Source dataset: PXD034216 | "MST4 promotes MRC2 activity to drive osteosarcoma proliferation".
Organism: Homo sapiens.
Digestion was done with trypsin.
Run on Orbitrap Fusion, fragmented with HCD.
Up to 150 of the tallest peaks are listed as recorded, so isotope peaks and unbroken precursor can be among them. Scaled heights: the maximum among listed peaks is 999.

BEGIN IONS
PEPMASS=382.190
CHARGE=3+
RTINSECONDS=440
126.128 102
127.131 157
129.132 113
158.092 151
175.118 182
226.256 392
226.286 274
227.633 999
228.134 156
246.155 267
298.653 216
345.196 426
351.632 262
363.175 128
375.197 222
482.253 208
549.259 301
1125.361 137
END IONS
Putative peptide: (+229.16)-DHNSSEAR (0.99)
PTMs: a TMT 6/10/11-plex tag on the N-terminus; Explained intensity: 50%; Bonds covered: 6 of 7; Protein: Zinc finger protein 280D (ZNF280D, Q6N043); Protein positions: 868-875; Neutral mass: 1143.548 Da; Residues whose order the peaks leave open: none
Interpreted peaks:
- 345.196: b1
- 549.259: y5
- 246.155: y2
- 375.197: y3
- 298.653: b3++
- 482.253: b2
- 175.118: y1
- 127.131: reporter ion
- 158.092: y1-NH3
- 129.132: reporter ion
- 126.128: reporter ion